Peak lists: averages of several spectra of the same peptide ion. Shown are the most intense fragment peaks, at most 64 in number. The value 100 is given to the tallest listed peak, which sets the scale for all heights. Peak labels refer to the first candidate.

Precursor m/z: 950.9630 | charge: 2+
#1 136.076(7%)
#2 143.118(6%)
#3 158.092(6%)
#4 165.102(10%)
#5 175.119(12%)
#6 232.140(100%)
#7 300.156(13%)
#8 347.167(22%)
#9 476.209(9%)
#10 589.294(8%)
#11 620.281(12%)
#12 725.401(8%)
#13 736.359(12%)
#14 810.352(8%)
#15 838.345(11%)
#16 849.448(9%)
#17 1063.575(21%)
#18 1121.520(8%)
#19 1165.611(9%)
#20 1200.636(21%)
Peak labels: 232.14: y2, 347.17: y3, 1200.64: y10, 1063.58: y9, 736.36: y6, 175.12: y1, 838.35: b7, 849.45: y7, 476.21: y4, 589.29: y5, 810.35: a7, 143.12: a2, 158.09: y1-NH3
First choice: GIDDNWHLTLFIEN(deam)GR
Chance of being right: 99%
PTMs: deamidation on N14 | Formula: C85H125N23O27 | Matched intensity: 78% | Source protein: Sulfite reductase [NADPH] hemoprotein beta-component (cysI, P17846) | Position in protein: 351-366

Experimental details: Organism: Escherichia coli. Fragmentation = HCD.